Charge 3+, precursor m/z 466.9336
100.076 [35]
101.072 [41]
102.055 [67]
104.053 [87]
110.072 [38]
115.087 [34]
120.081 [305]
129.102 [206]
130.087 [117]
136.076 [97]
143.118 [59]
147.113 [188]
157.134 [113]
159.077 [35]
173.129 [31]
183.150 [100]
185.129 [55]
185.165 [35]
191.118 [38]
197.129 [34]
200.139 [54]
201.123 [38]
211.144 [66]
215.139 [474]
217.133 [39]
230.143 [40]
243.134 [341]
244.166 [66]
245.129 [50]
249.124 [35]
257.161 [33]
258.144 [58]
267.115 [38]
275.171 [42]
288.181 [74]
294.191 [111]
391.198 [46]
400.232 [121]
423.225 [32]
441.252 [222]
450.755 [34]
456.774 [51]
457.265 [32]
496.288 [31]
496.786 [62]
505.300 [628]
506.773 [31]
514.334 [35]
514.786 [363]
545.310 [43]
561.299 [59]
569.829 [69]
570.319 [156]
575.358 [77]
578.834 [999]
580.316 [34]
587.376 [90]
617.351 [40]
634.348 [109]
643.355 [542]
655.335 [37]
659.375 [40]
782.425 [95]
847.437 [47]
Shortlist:
1) IEFPLPDRRQK | very strong
PTMs: none; Error: +0.7 ppm; Cleavages seen: 8 of 10; Protein's organism: Homo sapiens; Neutral mass: 1397.779 Da; Residues whose order the peaks leave open: P6-D7
Matched peaks:
100.076 [35] <unknown>
101.072 [41] <Q immonium>
102.055 [67] <E immonium>
104.053 [87] <unknown>
110.072 [38] <unknown>
115.087 [34] <unknown>
120.081 [305] <F immonium>
129.102 [206] <y(1)-H2O>
130.087 [117] <y(1)-NH3>
136.076 [97] <unknown>
143.118 [59] <unknown>
147.113 [188] <y(1)>
157.134 [113] <unknown>
159.077 [35] <unknown>
173.129 [31] <unknown>
183.150 [100] <int(PL-CO)>
185.129 [55] <unknown>
185.165 [35] <unknown>
191.118 [38] <unknown>
197.129 [34] <unknown>
200.139 [54] <unknown>
201.123 [38] <unknown>
211.144 [66] <int(PL)>
215.139 [474] <a(2)>
217.133 [39] <int(FP-CO)>
230.143 [40] <unknown>
243.134 [341] <b(2)>
244.166 [66] <unknown>
245.129 [50] <int(FP)>
249.124 [35] <unknown>
257.161 [33] <y(2)-H2O>
258.144 [58] <y(2)-NH3>
267.115 [38] <unknown>
275.171 [42] <y(2)>
288.181 [74] <unknown>
294.191 [111] <y(4)++>
391.198 [46] <unknown>
400.232 [121] <y(6)++>
423.225 [32] <int(PLPD)>
441.252 [222] <unknown>
450.755 [34] <unknown>
456.774 [51] <y(7)++>
457.265 [32] <unknown>
496.288 [31] <unknown>
496.786 [62] <y(8)-NH3++>
505.300 [628] <y(8)++>
506.773 [31] <unknown>
514.334 [35] <unknown>
514.786 [363] <unknown>
545.310 [43] <unknown>
561.299 [59] <unknown>
569.829 [69] <y(9)-H2O++>
570.319 [156] <y(9)-NH3++>
575.358 [77] <unknown>
578.834 [999] <y(9)++>
580.316 [34] <unknown>
587.376 [90] <y(4)>
617.351 [40] <unknown>
634.348 [109] <y(10)-H2O++>
643.355 [542] <y(10)++>
655.335 [37] <unknown>
659.375 [40] <unknown>
782.425 [95] <y(6)-NH3>
847.437 [47] <unknown>

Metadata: The origin of the sample is Homo sapiens. Sample details: method: Q Exactive, LC-MS/MS. Digestion enzyme: trypsin. The fragments were produced by HCD.